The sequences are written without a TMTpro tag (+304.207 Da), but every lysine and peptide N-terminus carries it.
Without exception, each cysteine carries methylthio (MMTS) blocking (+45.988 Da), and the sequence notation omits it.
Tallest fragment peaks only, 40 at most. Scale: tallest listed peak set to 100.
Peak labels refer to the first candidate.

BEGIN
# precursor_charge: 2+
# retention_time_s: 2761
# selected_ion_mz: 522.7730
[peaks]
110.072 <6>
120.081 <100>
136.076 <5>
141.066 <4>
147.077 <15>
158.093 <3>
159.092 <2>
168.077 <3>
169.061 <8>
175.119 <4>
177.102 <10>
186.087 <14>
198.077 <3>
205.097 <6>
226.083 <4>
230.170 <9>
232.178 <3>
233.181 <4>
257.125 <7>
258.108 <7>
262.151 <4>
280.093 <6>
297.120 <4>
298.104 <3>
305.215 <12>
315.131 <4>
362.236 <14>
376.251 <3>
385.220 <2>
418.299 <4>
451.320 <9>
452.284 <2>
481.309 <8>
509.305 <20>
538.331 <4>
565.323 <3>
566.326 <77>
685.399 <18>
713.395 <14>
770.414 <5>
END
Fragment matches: 120.081: immonium F, 566.326: b3, 509.305: b2, 685.399: a4, 147.077: y2, 713.395: b4, 186.087: internal-GQ, 362.236: b1, 305.215: intact tag, 177.102: internal-FG-28, 481.309: a2, 257.125: y3-18, 258.108: y3-17, 205.097: internal-FG, 770.414: b5, 538.331: a3, 315.131: y4-17, 158.093: internal-GQ-28
Shortlist: {"GFGFGQGA": 0.99}
PTMs: only the fixed ones | Chemical formula: C42[13C]7H70N10[15N]2O13 | Calculated mass: 1043.5361 Da | Mass error: -4.4 ppm | Matched intensity: 78% | Species: Homo sapiens | Termini: one end was not made by the enzyme | Order not shown by the fragments: G7-A8

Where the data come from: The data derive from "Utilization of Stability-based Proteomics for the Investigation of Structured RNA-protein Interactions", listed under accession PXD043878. The sample comes from Homo sapiens. The sample: strain: LNCaP; material: nuclear lysate. The proteins underwent trypsin digestion. Acquisition: HCD on Orbitrap Exploris 480.